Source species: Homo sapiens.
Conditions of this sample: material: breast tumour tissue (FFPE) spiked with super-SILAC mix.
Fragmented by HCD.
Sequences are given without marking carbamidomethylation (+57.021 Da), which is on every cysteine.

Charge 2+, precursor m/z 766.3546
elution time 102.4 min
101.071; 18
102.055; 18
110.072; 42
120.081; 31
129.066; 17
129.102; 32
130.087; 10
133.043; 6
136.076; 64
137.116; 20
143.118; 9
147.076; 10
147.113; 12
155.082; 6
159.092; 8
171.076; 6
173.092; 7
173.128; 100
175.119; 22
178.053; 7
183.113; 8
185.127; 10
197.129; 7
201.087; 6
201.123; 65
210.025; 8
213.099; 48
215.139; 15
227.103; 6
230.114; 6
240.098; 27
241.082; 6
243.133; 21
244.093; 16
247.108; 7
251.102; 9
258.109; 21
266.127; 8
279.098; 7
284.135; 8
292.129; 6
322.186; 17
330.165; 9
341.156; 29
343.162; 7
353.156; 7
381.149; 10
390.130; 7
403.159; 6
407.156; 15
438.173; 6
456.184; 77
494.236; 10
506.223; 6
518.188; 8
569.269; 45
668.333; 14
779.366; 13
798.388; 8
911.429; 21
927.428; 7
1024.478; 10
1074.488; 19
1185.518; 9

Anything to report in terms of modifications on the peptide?
No modifications to list.

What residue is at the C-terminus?
It is glycine (G).

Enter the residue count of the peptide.
Residue count: 14.

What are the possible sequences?
1. SLEQYDQVLDGAHG (0.99)

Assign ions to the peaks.
y2 = 213.099 | y3 = 284.135 | y4 = 341.156 | y5 = 456.184 | y6 = 569.269 | y7 = 668.333 | y9 = 911.429 | y10 = 1074.488 | b2 = 201.123 | b3 = 330.165 | y3-H2O = 266.127 | y5-H2O = 438.173 | y8-NH3 = 779.366 | y11-NH3 = 1185.518 | b2-H2O = 183.113 | a2 = 173.128 | int(GA) = 129.066 | int(LE-CO) = 215.139 | int(EQ-CO) = 230.114 | int(EQ-H2O) = 240.098 | int(LE) = 243.133 | int(DQ) = 244.093 | int(YD-CO) = 251.102 | int(EQ) = 258.109 | int(YD) = 279.098 | int(QY) = 292.129 | int(DQV) = 343.162 | int(DGAH) = 381.149 | int(QYD) = 407.156 | int(YDQV) = 506.223 | immonium Q = 101.071 | immonium E = 102.055 | immonium H = 110.072 | immonium Y = 136.076

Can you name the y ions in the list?
y2, y3, y4, y5, y6, y7, y9 and y10.

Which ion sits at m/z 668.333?
The signal at m/z 668.333 is annotated y7: the last 7 residues (VLDGAHG), charge 1+.

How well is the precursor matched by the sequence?
The deviation from the calculated m/z of 766.3548 is -0.3 ppm.

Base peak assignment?
The ion observed at m/z 173.128 is a2. It represents the first 2 residues (SL), charge 1+, minus CO.